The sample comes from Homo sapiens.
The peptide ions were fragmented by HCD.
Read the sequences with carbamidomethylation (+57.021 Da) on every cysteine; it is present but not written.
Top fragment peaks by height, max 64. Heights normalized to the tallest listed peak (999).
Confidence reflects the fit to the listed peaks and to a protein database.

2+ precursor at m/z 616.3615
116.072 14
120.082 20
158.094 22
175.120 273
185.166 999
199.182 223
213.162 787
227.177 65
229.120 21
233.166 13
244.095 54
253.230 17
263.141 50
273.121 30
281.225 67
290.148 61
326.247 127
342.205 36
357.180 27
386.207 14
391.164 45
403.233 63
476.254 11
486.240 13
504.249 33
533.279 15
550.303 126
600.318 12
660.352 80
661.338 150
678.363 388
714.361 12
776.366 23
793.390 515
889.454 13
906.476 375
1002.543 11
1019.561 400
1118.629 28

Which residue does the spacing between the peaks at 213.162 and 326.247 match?
The distance between the peaks is 113.085, which fits the residue mass of leucine or isoleucine (L/I), 113.084.

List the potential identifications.
IVIIDQFIDR
Assignment confidence: confident

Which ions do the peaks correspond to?
175.120 y1, 290.148 y2, 403.233 y3, 550.303 y4, 678.363 y5, 793.390 y6, 906.476 y7, 1019.561 y8, 1118.629 y9, 213.162 b2, 326.247 b3, 158.094 y1-NH3, 273.121 y2-NH3, 386.207 y3-NH3, 533.279 y4-NH3, 660.352 y5-H2O, 661.338 y5-NH3, 776.366 y6-NH3, 889.454 y7-NH3, 1002.543 y8-NH3, 185.166 a2, 199.182 internal II-CO, 227.177 internal II, 229.120 internal ID, 244.095 internal DQ, 342.205 internal IID, 357.180 internal IDQ, 391.164 internal DQF, 504.249 internal IDQF, 120.082 immonium F

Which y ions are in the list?
y1, y2, y3, y4, y5, y6, y7, y8 and y9.